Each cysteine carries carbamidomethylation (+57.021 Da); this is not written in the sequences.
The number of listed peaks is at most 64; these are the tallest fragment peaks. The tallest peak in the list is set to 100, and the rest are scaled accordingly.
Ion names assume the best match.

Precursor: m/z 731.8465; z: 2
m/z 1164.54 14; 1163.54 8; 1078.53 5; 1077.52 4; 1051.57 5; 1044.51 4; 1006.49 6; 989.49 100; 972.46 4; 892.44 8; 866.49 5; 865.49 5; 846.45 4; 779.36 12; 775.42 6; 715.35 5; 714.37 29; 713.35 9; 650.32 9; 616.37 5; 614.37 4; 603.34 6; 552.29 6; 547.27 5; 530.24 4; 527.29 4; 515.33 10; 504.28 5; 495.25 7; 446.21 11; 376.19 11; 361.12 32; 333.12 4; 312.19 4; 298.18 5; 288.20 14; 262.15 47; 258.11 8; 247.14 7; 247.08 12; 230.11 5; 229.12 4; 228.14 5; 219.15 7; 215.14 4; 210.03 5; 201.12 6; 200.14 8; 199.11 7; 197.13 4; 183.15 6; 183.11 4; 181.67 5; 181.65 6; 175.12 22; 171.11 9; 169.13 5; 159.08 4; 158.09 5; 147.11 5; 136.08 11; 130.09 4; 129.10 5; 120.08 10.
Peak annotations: y1+ +R at 175.12, y6+ at 650.32, y7+ +E at 779.36, y8+ +I at 892.44, y9+ +P at 989.49, y9++ at 495.25, b2+ +MD at 247.08, b3+ +N at 361.12, y1-NH3+ at 158.09, y9-NH3+ at 972.46, a3+ at 333.12
Best candidate: MDNLPIESAESTR
Match probability: 0.99
Elemental formula: C59H99N17O24S; Cleavages seen: 7 of 12; Protein's organism: Mycobacterium tuberculosis; Precursor neutral mass: 1461.678 Da

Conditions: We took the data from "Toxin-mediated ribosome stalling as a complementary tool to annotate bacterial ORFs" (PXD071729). The sample originates from Mycobacterium tuberculosis H37Rv. The digest was prepared with trypsin. Analysis was carried out on Orbitrap Eclipse.